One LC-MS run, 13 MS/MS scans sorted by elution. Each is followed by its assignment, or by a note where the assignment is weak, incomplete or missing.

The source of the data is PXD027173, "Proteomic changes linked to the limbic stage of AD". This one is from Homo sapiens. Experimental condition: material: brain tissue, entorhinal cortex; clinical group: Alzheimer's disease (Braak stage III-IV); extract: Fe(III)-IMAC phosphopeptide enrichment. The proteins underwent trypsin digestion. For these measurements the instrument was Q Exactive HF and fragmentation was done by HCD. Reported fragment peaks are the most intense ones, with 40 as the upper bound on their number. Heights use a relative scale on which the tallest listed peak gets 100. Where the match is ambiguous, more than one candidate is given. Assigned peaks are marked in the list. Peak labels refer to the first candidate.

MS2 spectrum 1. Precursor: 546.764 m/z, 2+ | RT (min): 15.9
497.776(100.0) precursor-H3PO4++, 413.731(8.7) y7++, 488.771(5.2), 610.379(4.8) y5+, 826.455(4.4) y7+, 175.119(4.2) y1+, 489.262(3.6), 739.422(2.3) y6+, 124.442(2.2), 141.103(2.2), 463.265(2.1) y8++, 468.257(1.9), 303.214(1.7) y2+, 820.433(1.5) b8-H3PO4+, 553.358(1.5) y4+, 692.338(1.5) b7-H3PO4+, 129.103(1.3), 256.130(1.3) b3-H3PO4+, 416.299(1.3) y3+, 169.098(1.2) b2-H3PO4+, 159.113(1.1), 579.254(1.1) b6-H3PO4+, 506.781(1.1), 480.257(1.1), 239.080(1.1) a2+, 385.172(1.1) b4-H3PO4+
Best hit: S[Phospho]VSEGHLKR
Reliability: secure, 99%
Share of listed intensity explained: 88%
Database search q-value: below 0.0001
Species: Homo sapiens

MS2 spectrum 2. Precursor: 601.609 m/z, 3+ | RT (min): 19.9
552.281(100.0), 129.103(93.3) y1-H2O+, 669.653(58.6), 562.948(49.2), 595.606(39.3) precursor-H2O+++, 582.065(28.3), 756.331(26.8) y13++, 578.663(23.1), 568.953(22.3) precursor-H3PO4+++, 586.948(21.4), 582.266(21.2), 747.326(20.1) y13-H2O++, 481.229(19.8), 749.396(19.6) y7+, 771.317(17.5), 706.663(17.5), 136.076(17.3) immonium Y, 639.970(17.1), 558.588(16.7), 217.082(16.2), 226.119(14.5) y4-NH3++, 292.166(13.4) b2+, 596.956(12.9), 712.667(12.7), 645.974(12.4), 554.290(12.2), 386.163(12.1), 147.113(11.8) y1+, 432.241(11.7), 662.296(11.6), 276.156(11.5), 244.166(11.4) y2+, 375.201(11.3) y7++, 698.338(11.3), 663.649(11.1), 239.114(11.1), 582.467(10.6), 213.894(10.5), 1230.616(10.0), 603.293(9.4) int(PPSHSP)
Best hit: YKEIEHSS[Phospho]PPSHSPK
Reliability: favoured, 70%
Lower-ranked matches: YKEIEHS[Phospho]SPPSHSPK [outside chance, 20%]
The doubt is over which residue is modified.
Species: Homo sapiens

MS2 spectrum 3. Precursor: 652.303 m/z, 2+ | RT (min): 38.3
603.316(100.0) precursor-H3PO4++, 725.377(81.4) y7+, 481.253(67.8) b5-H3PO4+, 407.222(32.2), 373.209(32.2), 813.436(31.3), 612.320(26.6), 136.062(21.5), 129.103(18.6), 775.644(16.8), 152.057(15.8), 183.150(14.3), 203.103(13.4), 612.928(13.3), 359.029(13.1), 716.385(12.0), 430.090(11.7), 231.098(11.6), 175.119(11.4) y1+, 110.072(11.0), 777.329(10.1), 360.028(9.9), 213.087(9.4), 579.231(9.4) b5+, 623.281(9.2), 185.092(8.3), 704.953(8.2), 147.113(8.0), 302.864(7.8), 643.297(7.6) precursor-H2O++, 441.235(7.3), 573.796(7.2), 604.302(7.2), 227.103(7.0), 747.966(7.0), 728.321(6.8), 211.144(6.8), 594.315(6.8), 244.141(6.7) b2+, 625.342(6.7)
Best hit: SRGPT[Phospho]PPAMGPR
Reliability: probable, 85%
Share of listed intensity explained: 40%
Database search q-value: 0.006
Species: Homo sapiens

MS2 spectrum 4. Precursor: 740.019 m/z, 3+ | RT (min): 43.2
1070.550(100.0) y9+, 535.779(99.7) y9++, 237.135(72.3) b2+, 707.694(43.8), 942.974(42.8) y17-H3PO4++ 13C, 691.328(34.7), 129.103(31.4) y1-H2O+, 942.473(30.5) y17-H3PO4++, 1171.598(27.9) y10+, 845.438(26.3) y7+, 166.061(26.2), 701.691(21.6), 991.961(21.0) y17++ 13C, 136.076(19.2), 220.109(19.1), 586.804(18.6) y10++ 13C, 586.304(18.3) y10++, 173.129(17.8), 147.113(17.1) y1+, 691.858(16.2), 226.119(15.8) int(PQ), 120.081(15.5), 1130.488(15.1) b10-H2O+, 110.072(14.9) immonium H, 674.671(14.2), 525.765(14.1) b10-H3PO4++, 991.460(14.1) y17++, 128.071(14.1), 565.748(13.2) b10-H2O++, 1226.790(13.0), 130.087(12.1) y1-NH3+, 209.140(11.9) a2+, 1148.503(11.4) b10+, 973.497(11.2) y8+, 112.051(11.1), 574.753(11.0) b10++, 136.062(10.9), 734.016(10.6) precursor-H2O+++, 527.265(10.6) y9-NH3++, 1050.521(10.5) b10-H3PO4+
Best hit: VHSES[Phospho]DKAITPQAQEELQK
Reliability: uncertain, 55%
Lower-ranked matches: VHS[Phospho]ESDKAITPQAQEELQK [outside chance, 35%]
The doubt is over which residue is modified.
Species: Homo sapiens

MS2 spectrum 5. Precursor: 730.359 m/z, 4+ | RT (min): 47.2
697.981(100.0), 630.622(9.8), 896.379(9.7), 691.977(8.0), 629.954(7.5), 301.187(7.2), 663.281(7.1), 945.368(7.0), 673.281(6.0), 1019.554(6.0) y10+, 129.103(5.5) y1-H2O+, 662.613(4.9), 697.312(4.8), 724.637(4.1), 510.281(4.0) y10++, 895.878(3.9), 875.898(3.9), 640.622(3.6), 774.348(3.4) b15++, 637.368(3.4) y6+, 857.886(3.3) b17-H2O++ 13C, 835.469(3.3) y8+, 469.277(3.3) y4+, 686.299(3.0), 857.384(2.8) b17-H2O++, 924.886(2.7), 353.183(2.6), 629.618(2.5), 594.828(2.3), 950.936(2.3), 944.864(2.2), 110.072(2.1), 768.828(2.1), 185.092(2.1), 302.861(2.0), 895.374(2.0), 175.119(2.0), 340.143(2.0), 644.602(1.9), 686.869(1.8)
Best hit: RASNEKESAAPAS[Phospho]PAPSPAPSPTPAPPQK
Reliability: outside chance, 35%
Lower-ranked matches: RAS[Phospho]NEKESAAPASPAPSPAPSPTPAPPQK [outside chance, 15%]; RASNEKESAAPASPAPS[Phospho]PAPSPTPAPPQK [outside chance, 5%]; RASNEKES[Phospho]AAPASPAPSPAPSPTPAPPQK [outside chance, 5%]
The doubt is over which residue is modified.

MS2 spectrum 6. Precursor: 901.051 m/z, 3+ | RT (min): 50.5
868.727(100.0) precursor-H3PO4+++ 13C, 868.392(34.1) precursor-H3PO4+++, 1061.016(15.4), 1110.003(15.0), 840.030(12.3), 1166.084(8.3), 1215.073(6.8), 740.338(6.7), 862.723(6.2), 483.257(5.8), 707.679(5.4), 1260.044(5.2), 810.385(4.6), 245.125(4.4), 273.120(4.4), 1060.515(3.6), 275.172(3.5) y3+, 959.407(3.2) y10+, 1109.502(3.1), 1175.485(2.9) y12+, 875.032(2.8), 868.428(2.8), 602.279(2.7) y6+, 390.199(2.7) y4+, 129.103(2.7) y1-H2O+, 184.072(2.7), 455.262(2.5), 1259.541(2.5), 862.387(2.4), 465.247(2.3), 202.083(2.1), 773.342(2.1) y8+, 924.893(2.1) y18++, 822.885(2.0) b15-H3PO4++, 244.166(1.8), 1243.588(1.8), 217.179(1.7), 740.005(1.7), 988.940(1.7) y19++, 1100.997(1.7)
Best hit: LS[Phospho]TDDLKTEEEGKTDGEGNPDDGAK
Reliability: uncertain, 60%
Lower-ranked matches: LST[Phospho]DDLKTEEEGKTDGEGNPDDGAK [outside chance, 30%]
The doubt is over which residue is modified.
Species: Homo sapiens

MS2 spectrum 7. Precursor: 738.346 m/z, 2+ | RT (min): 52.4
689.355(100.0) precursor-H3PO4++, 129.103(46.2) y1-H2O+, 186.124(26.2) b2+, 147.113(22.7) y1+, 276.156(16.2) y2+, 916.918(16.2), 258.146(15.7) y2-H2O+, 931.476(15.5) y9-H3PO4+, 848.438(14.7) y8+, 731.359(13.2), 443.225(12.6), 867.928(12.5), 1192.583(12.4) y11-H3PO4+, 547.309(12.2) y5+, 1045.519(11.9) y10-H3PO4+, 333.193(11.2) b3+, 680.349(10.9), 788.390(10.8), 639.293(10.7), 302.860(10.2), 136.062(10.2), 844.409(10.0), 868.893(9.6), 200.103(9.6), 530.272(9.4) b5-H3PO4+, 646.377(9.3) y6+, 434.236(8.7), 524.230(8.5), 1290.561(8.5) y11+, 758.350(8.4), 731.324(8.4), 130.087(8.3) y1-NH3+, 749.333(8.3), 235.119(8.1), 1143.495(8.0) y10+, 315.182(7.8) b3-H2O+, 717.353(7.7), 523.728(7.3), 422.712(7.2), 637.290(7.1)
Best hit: GKFNT[Phospho]SDVSAIEK
Reliability: probable, 90%
Lower-ranked matches: GKFNTS[Phospho]DVSAIEK [outside chance, 10%]
The doubt is over which residue is modified.
Share of listed intensity explained: 62%
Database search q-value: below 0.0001
Species: Homo sapiens

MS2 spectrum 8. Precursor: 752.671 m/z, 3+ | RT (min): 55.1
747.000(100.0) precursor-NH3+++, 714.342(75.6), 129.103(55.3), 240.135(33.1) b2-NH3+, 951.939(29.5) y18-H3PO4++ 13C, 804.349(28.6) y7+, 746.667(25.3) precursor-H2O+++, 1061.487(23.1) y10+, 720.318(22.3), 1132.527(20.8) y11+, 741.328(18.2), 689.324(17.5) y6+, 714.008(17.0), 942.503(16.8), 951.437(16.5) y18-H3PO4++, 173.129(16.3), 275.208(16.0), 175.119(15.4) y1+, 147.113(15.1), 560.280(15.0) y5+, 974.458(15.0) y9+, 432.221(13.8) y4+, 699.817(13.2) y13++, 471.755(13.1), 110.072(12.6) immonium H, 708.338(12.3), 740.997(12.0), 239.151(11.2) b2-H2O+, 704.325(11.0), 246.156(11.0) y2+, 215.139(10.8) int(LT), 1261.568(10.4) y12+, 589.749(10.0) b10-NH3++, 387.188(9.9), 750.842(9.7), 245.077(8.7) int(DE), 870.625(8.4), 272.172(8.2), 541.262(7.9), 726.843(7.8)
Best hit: QKGS[Phospho]YLTHEASGLDEQGEAR
Reliability: uncertain, 60%
Lower-ranked matches: QKGSYLT[Phospho]HEASGLDEQGEAR [outside chance, 35%]
The doubt is over which residue is modified.
Species: Homo sapiens

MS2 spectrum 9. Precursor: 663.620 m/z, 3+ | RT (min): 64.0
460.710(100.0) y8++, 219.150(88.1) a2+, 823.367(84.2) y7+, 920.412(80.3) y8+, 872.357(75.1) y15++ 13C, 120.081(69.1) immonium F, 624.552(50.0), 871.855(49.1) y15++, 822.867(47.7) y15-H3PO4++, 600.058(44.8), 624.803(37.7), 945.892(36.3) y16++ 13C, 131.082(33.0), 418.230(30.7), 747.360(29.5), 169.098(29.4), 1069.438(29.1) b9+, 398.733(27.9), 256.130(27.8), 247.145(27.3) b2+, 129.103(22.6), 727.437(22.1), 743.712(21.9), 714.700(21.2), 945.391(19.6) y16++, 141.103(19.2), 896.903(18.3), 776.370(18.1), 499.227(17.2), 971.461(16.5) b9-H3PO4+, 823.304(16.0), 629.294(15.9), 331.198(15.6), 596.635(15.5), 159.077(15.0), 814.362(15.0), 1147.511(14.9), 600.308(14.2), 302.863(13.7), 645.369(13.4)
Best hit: VFSGRES[Phospho]PEPGEEEFGR
Reliability: probable, 85%
Share of listed intensity explained: 54%
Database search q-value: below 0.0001
Species: Homo sapiens

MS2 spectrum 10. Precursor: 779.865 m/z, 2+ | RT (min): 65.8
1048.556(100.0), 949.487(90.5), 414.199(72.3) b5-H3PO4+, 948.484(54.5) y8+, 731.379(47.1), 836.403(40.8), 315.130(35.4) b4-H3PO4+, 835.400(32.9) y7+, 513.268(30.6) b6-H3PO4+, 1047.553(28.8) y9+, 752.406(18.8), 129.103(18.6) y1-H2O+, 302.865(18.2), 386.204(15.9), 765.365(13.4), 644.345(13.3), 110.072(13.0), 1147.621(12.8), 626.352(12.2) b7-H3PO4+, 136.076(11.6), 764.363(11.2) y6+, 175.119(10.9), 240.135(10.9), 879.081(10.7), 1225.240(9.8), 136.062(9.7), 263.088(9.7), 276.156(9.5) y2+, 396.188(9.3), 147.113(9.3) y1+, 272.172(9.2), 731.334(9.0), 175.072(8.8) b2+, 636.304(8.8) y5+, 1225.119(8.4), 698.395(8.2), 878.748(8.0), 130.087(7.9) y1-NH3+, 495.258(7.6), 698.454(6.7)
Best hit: SSGT[Phospho]VVLAQC[Carbamidomethyl]TVEK
Reliability: probable, 85%
Lower-ranked matches: S[Phospho]SGTVVLAQC[Carbamidomethyl]TVEK [outside chance, 15%]
The doubt is over which residue is modified.
Share of listed intensity explained: 39%
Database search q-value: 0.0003
Species: Homo sapiens

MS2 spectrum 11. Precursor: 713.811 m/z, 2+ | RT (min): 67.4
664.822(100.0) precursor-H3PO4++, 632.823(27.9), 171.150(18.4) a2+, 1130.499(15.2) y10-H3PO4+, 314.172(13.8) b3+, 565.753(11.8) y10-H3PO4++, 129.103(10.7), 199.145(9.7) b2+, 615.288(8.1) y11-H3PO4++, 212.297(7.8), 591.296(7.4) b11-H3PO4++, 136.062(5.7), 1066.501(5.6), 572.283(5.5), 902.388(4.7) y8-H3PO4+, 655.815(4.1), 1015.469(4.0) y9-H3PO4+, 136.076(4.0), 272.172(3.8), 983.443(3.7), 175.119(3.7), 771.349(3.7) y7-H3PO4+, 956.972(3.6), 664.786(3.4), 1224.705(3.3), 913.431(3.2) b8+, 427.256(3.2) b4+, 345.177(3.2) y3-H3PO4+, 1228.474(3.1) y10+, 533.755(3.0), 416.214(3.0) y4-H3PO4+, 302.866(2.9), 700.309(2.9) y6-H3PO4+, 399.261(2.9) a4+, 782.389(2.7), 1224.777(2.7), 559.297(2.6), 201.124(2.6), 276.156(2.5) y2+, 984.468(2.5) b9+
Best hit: VVDLMAHM[Oxidation]AS[Phospho]KE
Reliability: probable, 90%
Lower-ranked matches: VVDLM[Oxidation]AHMAS[Phospho]KE [outside chance, 5%]
The doubt is over which residue is modified.
Share of listed intensity explained: 67%
Species: Homo sapiens

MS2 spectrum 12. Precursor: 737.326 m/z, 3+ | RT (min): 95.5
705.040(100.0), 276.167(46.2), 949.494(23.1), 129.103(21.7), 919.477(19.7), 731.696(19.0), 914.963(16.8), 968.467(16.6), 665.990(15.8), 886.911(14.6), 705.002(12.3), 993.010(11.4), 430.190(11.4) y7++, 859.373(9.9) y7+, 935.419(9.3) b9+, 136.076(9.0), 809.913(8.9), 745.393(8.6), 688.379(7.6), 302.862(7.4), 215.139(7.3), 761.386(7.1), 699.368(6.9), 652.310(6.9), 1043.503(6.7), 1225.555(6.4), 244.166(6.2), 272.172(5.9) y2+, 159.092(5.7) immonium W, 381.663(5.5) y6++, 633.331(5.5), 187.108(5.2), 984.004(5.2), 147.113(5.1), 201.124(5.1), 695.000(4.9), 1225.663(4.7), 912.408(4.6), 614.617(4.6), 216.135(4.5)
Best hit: KGS[Phospho]PVSEIGWETPPPES[Phospho]PR
Reliability: outside chance, 30%
Lower-ranked matches: KGSPVSEIGWET[Phospho]PPPES[Phospho]PR [outside chance, 15%]; KGSPVS[Phospho]EIGWETPPPES[Phospho]PR [outside chance, 15%]
The doubt is over which residue is modified.

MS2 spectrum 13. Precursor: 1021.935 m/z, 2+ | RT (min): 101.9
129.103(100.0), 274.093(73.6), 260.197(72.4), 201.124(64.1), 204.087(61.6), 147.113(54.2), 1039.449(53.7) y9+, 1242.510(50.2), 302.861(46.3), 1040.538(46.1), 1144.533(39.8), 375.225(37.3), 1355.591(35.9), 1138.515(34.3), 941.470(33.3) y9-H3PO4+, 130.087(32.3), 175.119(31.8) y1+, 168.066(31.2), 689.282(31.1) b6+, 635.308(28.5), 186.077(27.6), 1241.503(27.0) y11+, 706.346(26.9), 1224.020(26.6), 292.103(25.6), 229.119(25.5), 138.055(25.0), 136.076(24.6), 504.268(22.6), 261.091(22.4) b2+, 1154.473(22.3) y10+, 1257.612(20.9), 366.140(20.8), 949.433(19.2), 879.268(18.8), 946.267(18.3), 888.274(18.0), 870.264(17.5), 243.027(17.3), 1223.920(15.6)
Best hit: MEEDALLSDPVETS[Phospho]AEAR
Reliability: uncertain, 50%
Lower-ranked matches: MEEDALLSDPVET[Phospho]SAEAR [outside chance, 35%]
The doubt is over which residue is modified.
Species: Homo sapiens